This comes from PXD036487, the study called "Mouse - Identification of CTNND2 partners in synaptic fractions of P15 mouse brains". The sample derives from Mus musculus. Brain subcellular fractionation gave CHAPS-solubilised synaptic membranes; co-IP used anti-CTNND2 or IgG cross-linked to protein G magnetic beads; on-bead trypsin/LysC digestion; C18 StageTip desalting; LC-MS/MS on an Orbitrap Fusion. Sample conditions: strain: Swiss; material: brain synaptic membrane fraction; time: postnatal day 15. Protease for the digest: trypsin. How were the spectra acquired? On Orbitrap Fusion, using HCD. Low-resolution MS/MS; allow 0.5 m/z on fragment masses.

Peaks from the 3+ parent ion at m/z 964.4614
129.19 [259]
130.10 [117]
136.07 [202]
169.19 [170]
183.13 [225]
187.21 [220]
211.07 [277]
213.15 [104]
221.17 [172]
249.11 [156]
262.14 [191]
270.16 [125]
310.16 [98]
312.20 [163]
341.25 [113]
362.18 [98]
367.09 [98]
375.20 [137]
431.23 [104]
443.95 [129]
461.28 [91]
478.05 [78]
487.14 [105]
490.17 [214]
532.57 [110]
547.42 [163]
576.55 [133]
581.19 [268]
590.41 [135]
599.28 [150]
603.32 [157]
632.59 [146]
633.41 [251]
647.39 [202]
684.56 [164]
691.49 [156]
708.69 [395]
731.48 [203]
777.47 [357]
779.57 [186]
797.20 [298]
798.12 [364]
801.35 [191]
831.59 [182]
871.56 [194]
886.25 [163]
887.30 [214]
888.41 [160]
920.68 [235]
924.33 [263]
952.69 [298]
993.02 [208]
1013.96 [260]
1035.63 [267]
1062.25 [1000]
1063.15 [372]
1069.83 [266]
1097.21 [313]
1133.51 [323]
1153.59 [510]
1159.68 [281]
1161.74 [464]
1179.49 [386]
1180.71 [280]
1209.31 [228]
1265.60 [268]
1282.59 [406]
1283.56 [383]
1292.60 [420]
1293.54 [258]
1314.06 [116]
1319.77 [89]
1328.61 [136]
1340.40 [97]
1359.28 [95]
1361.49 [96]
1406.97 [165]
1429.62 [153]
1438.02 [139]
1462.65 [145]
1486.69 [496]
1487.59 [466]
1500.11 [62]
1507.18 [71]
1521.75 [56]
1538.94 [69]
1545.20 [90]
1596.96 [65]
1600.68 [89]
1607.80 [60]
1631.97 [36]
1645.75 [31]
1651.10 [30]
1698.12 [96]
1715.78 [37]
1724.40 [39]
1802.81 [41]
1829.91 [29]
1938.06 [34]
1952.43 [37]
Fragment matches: 262.14 -> y2, 375.20 -> y3, 490.17 -> y4, 603.32 -> y5, 777.47 -> y7, 1153.59 -> y10, 1282.59 -> y11, 1429.62 -> y12, 1486.69 -> y13, 461.28 -> b4, 801.35 -> b7, 1035.63 -> b9, 1179.49 -> b11, 590.41 -> b11^2, 1292.60 -> b12, 1462.65 -> b14, 129.19 -> y1-H2O, 1265.60 -> y11-NH3, 211.07 -> b2-H2O, 312.20 -> b3-H2O, 136.07 -> Imm-Y, 1283.56 -> y11 isotope, 1293.54 -> b12 isotope, 1487.59 -> y13 isotope
Hits:
#1 LDTMDKPAYSGLLGFEDNFSSLDLDK (firm, 99%)
Modifications: none; Cleavages seen: 14 of 25; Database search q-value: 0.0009; Observed mass: 2890.362 Da; Order not shown by the fragments: L1-M4, D5-P7, A8-Y9, S10-G11, D17-F19, D25-K26